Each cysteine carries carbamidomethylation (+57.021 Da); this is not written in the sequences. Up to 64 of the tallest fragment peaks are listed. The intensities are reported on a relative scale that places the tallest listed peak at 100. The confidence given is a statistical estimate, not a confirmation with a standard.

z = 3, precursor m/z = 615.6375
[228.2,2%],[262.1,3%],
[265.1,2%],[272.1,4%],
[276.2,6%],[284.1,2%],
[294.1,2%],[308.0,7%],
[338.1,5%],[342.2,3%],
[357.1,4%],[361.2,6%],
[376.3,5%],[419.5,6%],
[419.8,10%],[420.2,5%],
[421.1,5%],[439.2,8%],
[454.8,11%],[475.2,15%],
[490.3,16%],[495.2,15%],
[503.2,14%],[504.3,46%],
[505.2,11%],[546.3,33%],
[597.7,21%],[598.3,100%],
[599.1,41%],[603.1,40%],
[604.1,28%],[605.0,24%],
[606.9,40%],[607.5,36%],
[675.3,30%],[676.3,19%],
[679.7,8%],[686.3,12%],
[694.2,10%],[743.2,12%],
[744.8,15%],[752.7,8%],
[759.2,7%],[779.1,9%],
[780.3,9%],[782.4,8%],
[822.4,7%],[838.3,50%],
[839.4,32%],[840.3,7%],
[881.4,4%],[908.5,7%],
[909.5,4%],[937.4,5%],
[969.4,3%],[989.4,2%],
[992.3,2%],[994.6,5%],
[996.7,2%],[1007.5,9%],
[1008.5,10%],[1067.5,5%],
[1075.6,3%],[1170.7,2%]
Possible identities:
  FKDIFQEVYEANWR (very high, 99%)
PTMs: none
Molecular formula: C87H121N21O24
Precursor mass error: +0.7 ppm
Matched intensity: 37%
Cleavages seen: 8 of 13
Measured neutral mass: 1843.891 Da
Order not fixed by the main ion series: F1-K2, D3-F5, Q6-E7, W13-R14
Assignments: 361.2 (y2), 475.2 (y3), 546.3 (y4), 675.3 (y5), 338.1 (y5^2), 838.3 (y6), 419.8 (y6^2), 937.4 (y7), 597.7 (y9^2), 276.2 (b2), 908.5 (b7), 454.8 (b7^2), 1007.5 (b8), 1170.7 (b9), 686.3 (b11^2), 743.2 (b12^2), 495.2 (b8-H2O^2), 504.3 (b4 or b8^2), 839.4 (y6 isotope), 909.5 (b7 isotope)

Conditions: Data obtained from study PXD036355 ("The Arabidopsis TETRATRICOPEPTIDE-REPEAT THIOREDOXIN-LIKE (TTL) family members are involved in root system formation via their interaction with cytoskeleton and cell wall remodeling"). The sample derives from Arabidopsis thaliana. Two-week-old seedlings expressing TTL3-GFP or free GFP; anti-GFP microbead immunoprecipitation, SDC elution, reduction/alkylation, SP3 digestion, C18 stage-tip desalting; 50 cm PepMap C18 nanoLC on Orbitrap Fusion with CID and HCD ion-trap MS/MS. Sample conditions: material: seedlings (2-week-old); extract: anti-GFP immunoprecipitate. Protease used: trypsin. The measurements were made on Orbitrap Fusion. Expect fragment mass errors of up to 0.5 m/z.